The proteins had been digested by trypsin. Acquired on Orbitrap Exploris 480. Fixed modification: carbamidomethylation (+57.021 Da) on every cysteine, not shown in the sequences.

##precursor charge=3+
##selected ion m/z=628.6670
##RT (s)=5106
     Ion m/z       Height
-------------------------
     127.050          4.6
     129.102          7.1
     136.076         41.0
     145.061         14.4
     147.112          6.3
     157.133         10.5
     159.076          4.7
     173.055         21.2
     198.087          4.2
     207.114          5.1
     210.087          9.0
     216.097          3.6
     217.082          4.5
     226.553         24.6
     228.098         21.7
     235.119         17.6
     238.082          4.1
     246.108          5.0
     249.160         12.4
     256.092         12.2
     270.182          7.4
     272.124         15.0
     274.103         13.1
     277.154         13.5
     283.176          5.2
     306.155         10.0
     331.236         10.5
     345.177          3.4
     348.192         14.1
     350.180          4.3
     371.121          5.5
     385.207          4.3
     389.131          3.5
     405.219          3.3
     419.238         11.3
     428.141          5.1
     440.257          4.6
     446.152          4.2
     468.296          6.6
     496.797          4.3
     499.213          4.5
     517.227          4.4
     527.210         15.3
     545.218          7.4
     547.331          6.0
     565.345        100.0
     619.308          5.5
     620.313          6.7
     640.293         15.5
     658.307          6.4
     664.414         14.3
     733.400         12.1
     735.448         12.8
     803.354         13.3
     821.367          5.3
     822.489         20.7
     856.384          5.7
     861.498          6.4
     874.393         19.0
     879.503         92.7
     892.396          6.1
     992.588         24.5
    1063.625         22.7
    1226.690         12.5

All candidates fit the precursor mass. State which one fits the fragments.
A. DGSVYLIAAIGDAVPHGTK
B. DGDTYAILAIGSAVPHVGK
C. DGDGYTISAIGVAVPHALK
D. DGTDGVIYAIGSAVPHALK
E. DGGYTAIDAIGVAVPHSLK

The answer is D, DGTDGVIYAIGSAVPHALK.

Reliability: almost certain, 99%
Fragment annotation:
| m/z | ion |
|---|---|
| 129.102 | y1-H2O |
| 136.076 | imm Y |
| 145.061 | a2 |
| 147.112 | y1 |
| 159.076 | int. GT |
| 173.055 | b2 |
| 198.087 | int. GSA-H2O |
| 216.097 | int. GSA |
| 217.082 | int. TD |
| 235.119 | int. PH |
| 246.108 | a3 |
| 249.160 | int. IY-CO |
| 256.092 | b3-H2O |
| 270.182 | int. GVI |
| 272.124 | int. DGV |
| 274.103 | b3 |
| 277.154 | int. IY |
| 283.176 | y5++ |
| 306.155 | int. PHA |
| 331.236 | y3 |
| 348.192 | int. IYA |
| 371.121 | b4-H2O |
| 385.207 | int. DGVI |
| 389.131 | b4 |
| 419.238 | int. PHAL |
| 428.141 | b5-H2O |
| 440.257 | y9++ |
| 446.152 | b5 |
| 468.296 | y4 |
| 496.797 | y10++ |
| 517.227 | a6 |
| 527.210 | b6-H2O |
| 545.218 | b6 |
| 565.345 | y5 |
| 640.293 | b7-H2O |
| 658.307 | b7 |
| 664.414 | y6 |
| 735.448 | y7 |
| 803.354 | b8-H2O |
| 821.367 | b8 |
| 822.489 | y8 |
| 861.498 | y9-H2O |
| 874.393 | b9-H2O |
| 879.503 | y9 |
| 892.396 | b9 |
| 992.588 | y10 |
| 1063.625 | y11 |
| 1226.690 | y12 |